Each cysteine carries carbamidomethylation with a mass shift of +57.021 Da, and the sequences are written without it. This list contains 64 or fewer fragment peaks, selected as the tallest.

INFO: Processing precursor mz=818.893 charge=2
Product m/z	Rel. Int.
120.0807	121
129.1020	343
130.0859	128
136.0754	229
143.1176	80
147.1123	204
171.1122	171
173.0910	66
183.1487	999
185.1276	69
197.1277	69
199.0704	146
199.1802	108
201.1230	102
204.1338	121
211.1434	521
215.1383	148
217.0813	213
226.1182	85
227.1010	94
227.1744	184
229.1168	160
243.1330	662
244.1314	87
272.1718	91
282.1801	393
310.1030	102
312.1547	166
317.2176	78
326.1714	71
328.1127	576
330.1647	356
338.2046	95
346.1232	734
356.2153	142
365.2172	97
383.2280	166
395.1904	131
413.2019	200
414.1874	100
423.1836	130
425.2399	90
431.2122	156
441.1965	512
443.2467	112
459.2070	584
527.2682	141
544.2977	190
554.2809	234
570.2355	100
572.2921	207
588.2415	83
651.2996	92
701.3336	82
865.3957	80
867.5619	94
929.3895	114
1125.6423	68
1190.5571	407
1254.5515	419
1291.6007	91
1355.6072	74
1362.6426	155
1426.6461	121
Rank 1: PIATPEVYN[+0.9840]EM[+15.9949]LDK
Match confidence: fairly high, 85%
Calculated mass: 1635.7702 Da
Bond coverage: 6 of 13
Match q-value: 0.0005
Order taken from the database: P1-I2, P5-V7, Y8-N9, E10-D13
Peak labels: 129.1020 = y1-H2O | 130.0859 = y1-NH3 | 136.0754 = imm Y | 147.1123 = y1 | 183.1487 = a2 | 211.1434 = b2 | 244.1314 = y2-H2O | 282.1801 = b3 | 326.1714 = internal PEV | 365.2172 = b4-H2O | 383.2280 = b4 | 651.2996 = y5 | 865.3957 = y7-CH4SO | 929.3895 = y7 | 1190.5571 = y10-CH4SO | 1254.5515 = y10 | 1291.6007 = y11-CH4SO | 1355.6072 = y11 | 1362.6426 = y12-CH4SO | 1426.6461 = y12

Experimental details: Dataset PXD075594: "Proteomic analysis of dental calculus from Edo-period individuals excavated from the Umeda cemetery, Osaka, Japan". Experimental condition: organism: Homo sapiens; material: dental calculus (archaeological). The enzyme used for digestion was trypsin. Spectra were acquired by HCD fragmentation; the instrument was Q Exactive Plus.